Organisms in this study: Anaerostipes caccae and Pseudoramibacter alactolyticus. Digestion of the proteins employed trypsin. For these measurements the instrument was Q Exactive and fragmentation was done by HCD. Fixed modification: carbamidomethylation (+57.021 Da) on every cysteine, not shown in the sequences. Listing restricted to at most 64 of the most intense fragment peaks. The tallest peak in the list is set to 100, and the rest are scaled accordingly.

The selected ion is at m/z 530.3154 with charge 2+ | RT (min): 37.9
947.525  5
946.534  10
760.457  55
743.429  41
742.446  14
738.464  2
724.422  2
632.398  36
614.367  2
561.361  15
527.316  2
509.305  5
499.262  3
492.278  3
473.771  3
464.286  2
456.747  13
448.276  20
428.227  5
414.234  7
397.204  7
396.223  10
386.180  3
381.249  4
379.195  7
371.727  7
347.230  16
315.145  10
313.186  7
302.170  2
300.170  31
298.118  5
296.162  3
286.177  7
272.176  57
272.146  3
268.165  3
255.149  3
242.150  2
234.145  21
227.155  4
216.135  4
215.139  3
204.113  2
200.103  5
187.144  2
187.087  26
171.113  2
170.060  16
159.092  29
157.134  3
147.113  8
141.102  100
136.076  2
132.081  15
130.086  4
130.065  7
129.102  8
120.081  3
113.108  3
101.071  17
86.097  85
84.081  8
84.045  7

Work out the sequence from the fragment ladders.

The 2+ precursor at m/z 530.3154 corresponds to a neutral mass of 1058.616 Da.

y-ion ladder, read starting at the C-terminus, from H2O plus a proton (19.018):
y1 147.113: +128.095 = K
y2 234.145: +87.032 = S
y3 347.230: +113.085 = L/I
y4 448.276: +101.046 = T
y5 561.361: +113.085 = L/I
y6 632.398: +71.037 = A
y7 760.457: +128.059 = Q
y8 946.534: +186.077 = W
MH+ minus the last y ion: 113.09 = L/I

The b ladder begins at 1.007 (a proton) and is read from the N-terminus:
b2 300.170: +299.163 = a gap that may be L/I + W (this step gives no order)
b3 428.227: +128.057 = Q
b4 499.262: +71.035 = A

Assigned peptide LWQALTLSK, theoretical mass 1058.612 Da. The mass differences alone cannot distinguish L from I.

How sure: confident, 99%
Assignments:
| m/z | ion |
|---|---|
| 84.045 | immonium Q-NH3 |
| 84.081 | immonium K-NH3 |
| 86.097 | immonium L/I |
| 101.071 | immonium Q |
| 129.102 | y1-H2O |
| 130.086 | y1-NH3 |
| 147.113 | y1 |
| 159.092 | immonium W |
| 187.144 | internal-LT-CO |
| 200.103 | internal-QA |
| 215.139 | internal-LT |
| 216.135 | y2-H2O |
| 234.145 | y2 |
| 268.165 | internal-ALT-H2O |
| 272.176 | a2 |
| 286.177 | internal-ALT |
| 300.170 | b2 |
| 302.170 | internal-TLS |
| 313.186 | internal-QAL |
| 315.145 | internal-WQ |
| 347.230 | y3 |
| 371.727 | y7-H2O(2+) |
| 386.180 | internal-WQA |
| 414.234 | internal-QALT |
| 428.227 | b3 |
| 448.276 | y4 |
| 473.771 | y8(2+) |
| 499.262 | b4 |
| 561.361 | y5 |
| 632.398 | y6 |
| 742.446 | y7-H2O |
| 743.429 | y7-NH3 |
| 760.457 | y7 |
| 946.534 | y8 |